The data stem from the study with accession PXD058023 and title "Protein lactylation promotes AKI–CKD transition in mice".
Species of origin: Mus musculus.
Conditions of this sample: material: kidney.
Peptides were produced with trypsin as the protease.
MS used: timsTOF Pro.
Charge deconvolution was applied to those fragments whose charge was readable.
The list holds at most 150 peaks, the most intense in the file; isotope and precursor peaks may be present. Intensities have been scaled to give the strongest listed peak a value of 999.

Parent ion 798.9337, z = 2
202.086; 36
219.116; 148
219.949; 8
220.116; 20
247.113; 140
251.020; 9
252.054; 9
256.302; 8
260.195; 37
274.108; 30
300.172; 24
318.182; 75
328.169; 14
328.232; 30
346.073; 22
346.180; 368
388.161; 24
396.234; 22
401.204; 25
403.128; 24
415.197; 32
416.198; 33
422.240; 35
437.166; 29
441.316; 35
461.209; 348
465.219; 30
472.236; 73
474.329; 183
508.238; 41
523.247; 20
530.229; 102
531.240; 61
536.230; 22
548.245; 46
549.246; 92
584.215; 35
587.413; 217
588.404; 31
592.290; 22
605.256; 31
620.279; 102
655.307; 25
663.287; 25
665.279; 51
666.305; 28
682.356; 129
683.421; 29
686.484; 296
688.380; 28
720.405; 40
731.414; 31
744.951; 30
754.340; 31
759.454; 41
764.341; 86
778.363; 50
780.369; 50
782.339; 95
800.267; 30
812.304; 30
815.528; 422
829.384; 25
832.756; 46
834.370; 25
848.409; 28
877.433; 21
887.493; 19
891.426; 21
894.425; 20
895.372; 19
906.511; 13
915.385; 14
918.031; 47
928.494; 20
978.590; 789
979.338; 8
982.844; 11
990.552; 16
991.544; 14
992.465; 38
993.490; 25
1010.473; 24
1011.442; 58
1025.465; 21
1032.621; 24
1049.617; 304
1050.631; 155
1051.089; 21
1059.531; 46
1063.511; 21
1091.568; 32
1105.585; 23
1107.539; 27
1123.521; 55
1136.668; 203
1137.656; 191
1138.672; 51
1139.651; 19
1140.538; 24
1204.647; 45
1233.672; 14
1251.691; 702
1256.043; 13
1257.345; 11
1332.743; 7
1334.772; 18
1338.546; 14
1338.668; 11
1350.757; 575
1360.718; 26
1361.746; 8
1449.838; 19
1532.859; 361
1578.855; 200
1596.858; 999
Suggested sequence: M(+15.99)VVDSAYEVIK(+86.04)LK (prob. 65%); M(+15.99)VVDSAYEVIKLK(+86.04) (prob. 25%)
The site of the modification is ambiguous.
Protein: L-lactate dehydrogenase B chain (Ldhb, P16125)
Location: 234-246
Protein's organism: Mus musculus
Precursor neutral mass: 1595.853 Da
Peak labels (top candidate): y2 (260.195); y3 (474.329); y4 (587.413); y5 (686.484); y6 (815.528); y7 (978.590); y8 (1049.617); y9 (1136.668); y10 (1251.691); y11 (1350.757); y12 (1449.838); b2 (247.113); b3 (346.180); b4 (461.209); b5 (548.245); b7 (782.339); b9 (1010.473); b10 (1123.521); y8-NH3 (1032.621); y10-H2O (1233.672); y11-H2O (1332.743); b3-H2O (328.169); b5-H2O (530.229); b7-H2O (764.341); a2 (219.116); a3 (318.182); prec (1596.858); int. VVDS (401.204); int. DSAY (437.166)